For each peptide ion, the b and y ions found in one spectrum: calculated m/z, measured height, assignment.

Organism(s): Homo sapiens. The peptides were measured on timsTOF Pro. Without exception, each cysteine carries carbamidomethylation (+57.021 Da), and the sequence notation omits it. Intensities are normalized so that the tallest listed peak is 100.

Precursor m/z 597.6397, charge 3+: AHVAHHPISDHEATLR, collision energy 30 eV
308.1717 = 27 = b3; 379.2088 = 35 = b4; 421.2118 = 93 = y7^2
475.7514 = 100 = b9^2; 516.2678 = 54 = b5; 569.7962 = 79 = y10^2
589.3304 = 50 = y5; 638.3256 = 67 = y11^2; 653.3267 = 9 = b6
706.8551 = 79 = y12^2; 726.3893 = 40 = y6; 742.3737 = 50 = y13^2
791.9079 = 94 = y14^2; 841.4163 = 53 = y7; 863.4635 = 33 = b8
928.4483 = 18 = y8; 950.4955 = 49 = b9; 1041.5323 = 28 = y9
1065.5225 = 75 = b10; 1138.5851 = 36 = y10

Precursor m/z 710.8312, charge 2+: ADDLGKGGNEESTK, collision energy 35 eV
302.0983 = 65 = b3; 472.2038 = 35 = b5; 600.2988 = 90 = b6
821.3635 = 89 = y8; 828.3846 = 100 = b9; 949.4585 = 35 = y9
1006.4800 = 37 = y10; 1086.4698 = 38 = b11; 1173.5018 = 47 = b12

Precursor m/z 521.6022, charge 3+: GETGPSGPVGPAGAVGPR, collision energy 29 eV
428.2616 = 55 = y4; 499.2987 = 56 = y5; 556.3202 = 100 = y6
586.2467 = 54 = b7; 609.8331 = 86 = y14^2; 627.3573 = 58 = y7
683.2995 = 85 = b8; 688.8677 = 69 = y16^2; 724.4100 = 91 = y8
781.4315 = 50 = y9; 839.3894 = 65 = b10; 880.4999 = 87 = y10
977.5527 = 57 = y11; 1064.5007 = 58 = b13; 1121.6062 = 62 = y13

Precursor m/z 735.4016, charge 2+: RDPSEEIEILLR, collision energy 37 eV
288.2030 = 100 = y2; 585.2627 = 76 = b5; 643.4138 = 94 = y5
714.3053 = 61 = b6; 756.4978 = 10 = y6; 956.4319 = 34 = b8
1069.5160 = 38 = b9; 1198.6677 = 63 = y10; 1295.6842 = 87 = b11
1313.6947 = 61 = y11

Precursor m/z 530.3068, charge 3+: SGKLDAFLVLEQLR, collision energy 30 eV
545.3042 = 48 = y4; 572.3038 = 27 = b6; 658.3882 = 100 = y5
719.3723 = 29 = b7; 757.4567 = 69 = y6; 832.4564 = 40 = b8
870.5407 = 29 = y7

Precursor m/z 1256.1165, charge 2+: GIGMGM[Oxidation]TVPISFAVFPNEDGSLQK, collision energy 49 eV
763.3477 = 66 = b8; 973.4846 = 100 = b10; 987.4742 = 53 = y9
1060.5166 = 35 = b11; 1134.5426 = 40 = y10; 1377.6906 = 39 = b14